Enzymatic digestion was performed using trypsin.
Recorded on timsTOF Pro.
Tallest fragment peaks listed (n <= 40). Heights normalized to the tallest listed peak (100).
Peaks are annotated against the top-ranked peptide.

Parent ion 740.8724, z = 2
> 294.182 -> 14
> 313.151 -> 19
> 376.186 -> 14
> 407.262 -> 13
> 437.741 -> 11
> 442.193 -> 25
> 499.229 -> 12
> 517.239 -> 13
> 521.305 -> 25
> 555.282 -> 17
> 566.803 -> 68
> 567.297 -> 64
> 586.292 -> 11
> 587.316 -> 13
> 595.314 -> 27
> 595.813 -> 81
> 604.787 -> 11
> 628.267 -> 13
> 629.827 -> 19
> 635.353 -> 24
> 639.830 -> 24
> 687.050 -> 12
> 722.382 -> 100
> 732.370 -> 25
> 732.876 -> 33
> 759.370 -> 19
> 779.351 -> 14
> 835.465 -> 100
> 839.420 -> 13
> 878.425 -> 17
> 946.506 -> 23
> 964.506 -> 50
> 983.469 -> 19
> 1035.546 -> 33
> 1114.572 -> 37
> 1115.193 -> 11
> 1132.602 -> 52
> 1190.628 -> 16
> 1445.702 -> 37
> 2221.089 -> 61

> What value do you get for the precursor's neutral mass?
1479.730 Da, from (m/z − 1.00728) × 2.

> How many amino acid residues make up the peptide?
Length: 14 residues.

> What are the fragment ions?
ion	m/z
y2	294.18
y3	407.26
y4	521.31
y5	635.35
y6	722.38
y7	835.47
y8	964.51
y9	1035.55
y10	1132.60
y10++	566.80
y11++	595.31
b6	517.24
b8	759.37
y8-H2O	946.51
y10-H2O	1114.57
y12-H2O++	629.83
b6-H2O	499.23
b7-H2O	628.27
precursor-NH3++	732.37
int SGPA	313.15
precursor-NH3++ isotope	732.88

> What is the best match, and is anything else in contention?
1. GFSGPAELSNNIFK | 99%

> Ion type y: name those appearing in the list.
y2, y3, y4, y5, y6, y7, y8, y9, y10 and y11.

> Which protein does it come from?
Hemopexin (hpxb, A0A8C1ZVV5, Cyprinus carpio), residues 78 to 91 (not unique: other genes encoding it, 1).

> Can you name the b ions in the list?
b6 and b8.

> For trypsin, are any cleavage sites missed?
None were missed.